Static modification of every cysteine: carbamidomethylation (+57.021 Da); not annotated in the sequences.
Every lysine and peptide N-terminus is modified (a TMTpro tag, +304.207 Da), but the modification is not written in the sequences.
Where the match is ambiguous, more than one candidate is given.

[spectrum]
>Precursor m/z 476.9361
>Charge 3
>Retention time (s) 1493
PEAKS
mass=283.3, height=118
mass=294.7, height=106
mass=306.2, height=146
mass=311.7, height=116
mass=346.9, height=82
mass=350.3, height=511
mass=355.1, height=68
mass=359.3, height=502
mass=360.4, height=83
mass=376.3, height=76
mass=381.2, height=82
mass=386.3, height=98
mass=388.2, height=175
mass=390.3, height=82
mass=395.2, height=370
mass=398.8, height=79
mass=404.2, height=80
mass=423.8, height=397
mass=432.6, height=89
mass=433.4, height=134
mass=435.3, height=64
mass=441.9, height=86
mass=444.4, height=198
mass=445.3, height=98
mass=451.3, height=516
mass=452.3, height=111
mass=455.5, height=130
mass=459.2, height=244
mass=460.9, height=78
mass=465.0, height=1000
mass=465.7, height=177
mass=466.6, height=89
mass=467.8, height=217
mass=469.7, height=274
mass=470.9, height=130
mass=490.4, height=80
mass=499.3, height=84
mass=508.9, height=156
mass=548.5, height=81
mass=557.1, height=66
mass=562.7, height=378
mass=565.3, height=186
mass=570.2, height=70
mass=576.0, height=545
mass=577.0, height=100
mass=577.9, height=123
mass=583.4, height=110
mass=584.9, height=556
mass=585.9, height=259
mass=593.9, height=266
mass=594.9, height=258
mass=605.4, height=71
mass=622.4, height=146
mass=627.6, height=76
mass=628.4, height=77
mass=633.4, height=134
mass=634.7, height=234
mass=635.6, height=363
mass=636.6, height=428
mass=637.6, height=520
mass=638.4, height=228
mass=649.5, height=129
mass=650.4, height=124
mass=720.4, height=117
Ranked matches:
1. NVDSSGNK, 90%
Mods: only the fixed ones; Error: -0.1 ppm; Matched intensity: 17%; Taxon: Homo sapiens; Observed mass: 1427.786 Da
Labelled peaks:
mz,ion
451.3,y1
565.3,y2
622.4,y3
355.1,y4^2
398.8,y5^2
633.4,b3
720.4,b4
404.2,b5^2
395.2,b5-H2O^2
423.8,b6-H2O^2
452.3,y1 isotope

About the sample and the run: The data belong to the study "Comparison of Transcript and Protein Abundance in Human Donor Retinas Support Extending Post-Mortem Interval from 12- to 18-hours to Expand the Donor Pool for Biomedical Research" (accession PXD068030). Origin (species): Homo sapiens. Sample conditions: material: retina (macular punch inferior to fovea); mixed in multiplex: post-mortem interval 12 h and 18 h, 7 donors; fraction: high pH fraction 21% acetonitrile. Enzyme used for proteolysis: trypsin. Fragment spectra were generated by CID and measured on Orbitrap Eclipse. Fragments were measured at unit resolution, so match them within 0.5 m/z.